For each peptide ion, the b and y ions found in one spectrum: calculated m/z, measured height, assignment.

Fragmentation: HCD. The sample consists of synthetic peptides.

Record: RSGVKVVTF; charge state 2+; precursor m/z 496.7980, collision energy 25
166.09 16 y1
267.13 100 y2
314.20 17 b6++
363.73 44 b7++
366.20 10 y3
414.26 81 b8++
528.33 25 b5
593.37 2 y5
627.39 44 b6
726.46 90 b7

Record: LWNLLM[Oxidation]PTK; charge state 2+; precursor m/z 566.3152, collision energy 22
147.11 5 y1
248.16 1 y2
300.17 66 b2
345.21 21 y3
414.21 21 b3
416.73 1 y7++
492.25 15 y4
509.77 17 y8++
527.30 11 b4
605.33 32 y5
640.38 5 b5
718.42 19 y6
787.42 7 b6
832.46 100 y7
985.52 2 b8
1018.54 7 y8

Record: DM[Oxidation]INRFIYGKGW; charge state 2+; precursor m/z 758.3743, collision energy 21
205.10 5 y1
262.12 27 y2
263.07 13 b2
390.21 18 y3
447.24 51 y4
535.26 5 b8++
610.30 43 y5
627.34 8 y10++
627.82 70 b10++
646.30 6 b5
656.33 100 b11++
700.86 54 y11++
723.38 7 y6
793.37 14 b6
906.45 82 b7
1069.51 72 b8
1126.54 36 b9
1140.59 5 y9
1254.63 13 b10

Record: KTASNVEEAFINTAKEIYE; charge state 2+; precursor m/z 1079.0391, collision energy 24
230.15 2 b2
301.19 1 b3
311.12 5 y2
502.26 1 b5
553.25 2 y4
601.33 7 b6
681.35 8 y5
703.35 2 b13++
730.37 9 b7
752.38 4 y6
802.92 3 b15++
853.43 5 y7
859.42 10 b8
867.44 53 b16++
923.98 100 b17++
930.45 10 b9
967.47 11 y8
1005.51 58 b18++
1014.99 4 y18++
1077.52 12 b10
1080.56 7 y9
1190.61 11 b11
1227.63 4 y10
1298.66 2 y11
1304.65 3 b12
1476.73 2 b14
1556.75 1 y13

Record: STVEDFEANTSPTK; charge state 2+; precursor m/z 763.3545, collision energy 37
147.11 14 y1
189.09 38 b2
248.16 17 y2
288.16 5 b3
345.21 100 y3
417.20 4 b4
432.25 45 y4
532.22 3 b5
533.29 19 y5
647.34 23 y6
718.37 35 y7
847.42 24 y8
994.48 23 y9
1109.51 28 y10
1238.55 23 y11
1337.62 5 y12

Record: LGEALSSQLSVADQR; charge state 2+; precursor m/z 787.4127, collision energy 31
171.11 22 b2
175.12 12 y1
300.16 33 b3
303.18 64 y2
371.19 49 b4
418.20 10 y3
484.28 12 b5
489.24 22 y4
571.31 3 b6
588.31 13 y5
675.34 46 y6
786.40 6 b8
788.43 42 y7
899.48 8 b9
916.48 26 y8
986.52 4 b10
1003.52 46 y9
1090.55 100 y10
1203.63 29 y11
1274.67 10 y12
1460.73 3 y14

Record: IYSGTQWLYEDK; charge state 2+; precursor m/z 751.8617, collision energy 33
147.11 32 y1
262.14 42 y2
277.15 66 b2
364.19 15 b3
391.18 27 y3
554.25 88 y4
650.31 9 b6
667.33 53 y5
836.39 12 b7
853.41 49 y6
981.47 12 y7
1082.52 8 y8
1139.54 33 y9
1226.57 100 y10
1389.63 27 y11